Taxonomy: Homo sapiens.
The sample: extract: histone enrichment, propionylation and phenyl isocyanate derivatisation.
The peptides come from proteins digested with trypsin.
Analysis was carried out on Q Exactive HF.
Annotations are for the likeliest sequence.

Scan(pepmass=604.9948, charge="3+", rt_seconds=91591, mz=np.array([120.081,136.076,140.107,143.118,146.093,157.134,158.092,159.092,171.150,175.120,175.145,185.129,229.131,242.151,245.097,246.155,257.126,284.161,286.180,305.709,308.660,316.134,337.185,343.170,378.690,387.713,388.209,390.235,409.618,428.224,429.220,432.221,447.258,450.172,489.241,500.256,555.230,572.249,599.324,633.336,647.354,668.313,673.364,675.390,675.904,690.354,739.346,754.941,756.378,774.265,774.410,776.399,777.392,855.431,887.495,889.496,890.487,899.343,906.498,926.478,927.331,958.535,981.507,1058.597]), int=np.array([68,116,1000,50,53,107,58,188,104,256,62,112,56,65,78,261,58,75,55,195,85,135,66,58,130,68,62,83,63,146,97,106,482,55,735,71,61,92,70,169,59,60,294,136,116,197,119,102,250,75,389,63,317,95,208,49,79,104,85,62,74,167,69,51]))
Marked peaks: 158.092 y1-NH3, 175.120 y1, 229.131 a2, 242.151 int. AVA, 246.155 y2, 257.126 b2, 316.134 int. PM(ox)A, 337.185 y6++, 387.713 y7++, 429.220 int. PM(ox)AL, 432.221 y4, 489.241 y5, 500.256 int. PM(ox)ALA, 555.230 b5-NH3, 572.249 b5, 599.324 p-NH3+++, 668.313 b6-NH3, 673.364 y6, 739.346 b7-NH3, 756.378 b7, 774.410 y7, 855.431 b8, 887.495 y8, 926.478 b9, 958.535 y9
Candidates, best first:
- QQPM(ox)ALAVALTK(prop)GGEAR - favoured
- QQP(ox)MALAVALTK(prop)GGEAR - outside chance
These differ only in where the modification sits.
From protein: Lysosomal alpha-glucosidase (GAA, P10253)
Protein's organism: Homo sapiens
Measured neutral mass: 1811.963 Da